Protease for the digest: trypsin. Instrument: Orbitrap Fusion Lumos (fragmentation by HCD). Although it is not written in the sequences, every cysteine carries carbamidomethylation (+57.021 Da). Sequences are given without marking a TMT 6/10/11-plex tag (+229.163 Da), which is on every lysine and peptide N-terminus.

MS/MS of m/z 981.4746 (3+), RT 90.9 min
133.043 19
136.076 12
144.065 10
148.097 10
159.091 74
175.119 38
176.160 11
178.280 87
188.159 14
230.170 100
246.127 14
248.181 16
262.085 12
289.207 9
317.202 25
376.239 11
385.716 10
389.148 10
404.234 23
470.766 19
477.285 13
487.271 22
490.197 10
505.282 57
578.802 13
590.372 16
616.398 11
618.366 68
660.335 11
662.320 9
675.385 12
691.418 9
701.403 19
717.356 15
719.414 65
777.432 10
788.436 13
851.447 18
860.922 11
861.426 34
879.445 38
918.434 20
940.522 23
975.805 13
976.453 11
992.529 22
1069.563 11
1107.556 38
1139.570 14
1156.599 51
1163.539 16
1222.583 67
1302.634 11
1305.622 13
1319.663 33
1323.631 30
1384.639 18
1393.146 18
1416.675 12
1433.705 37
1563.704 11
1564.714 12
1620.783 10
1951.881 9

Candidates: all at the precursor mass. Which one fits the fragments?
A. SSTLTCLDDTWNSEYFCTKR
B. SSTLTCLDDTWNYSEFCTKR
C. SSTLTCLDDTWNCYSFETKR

B
Matched b and y fragment ions: 20 for A, 23 for B and 18 for C.

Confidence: firm
Labelled peaks: y1 at 175.119, y5 at 940.522, y5(2+) at 470.766, y6 at 1069.563, y7 at 1156.599, y7(2+) at 578.802, y8 at 1319.663, y8(2+) at 660.335, y9 at 1433.705, y9(2+) at 717.356, y11(2+) at 860.922, y12(2+) at 918.434, b1 at 317.202, b2 at 404.234, b3 at 505.282, b4 at 618.366, b5 at 719.414, b6 at 879.445, b7 at 992.529, b8 at 1107.556, b9 at 1222.583, b10 at 1323.631, b19(2+) at 1384.639, y3-17 at 616.398, y7-17 at 1139.570, y8-17 at 1302.634, y9-17 at 1416.675, b3-18 at 487.271, b5-18 at 701.403, b6-18 at 861.426, b10-18 at 1305.622, a1 at 289.207, a2 at 376.239, a3 at 477.285, a4 at 590.372, a5 at 691.418, a6 at 851.447, p-17(3+) at 975.805, internal TC at 262.085, internal CLD at 389.148, internal TCLD at 490.197, immonium C(cam) at 133.043, immonium Y at 136.076, immonium W at 159.091, whole tag at 230.170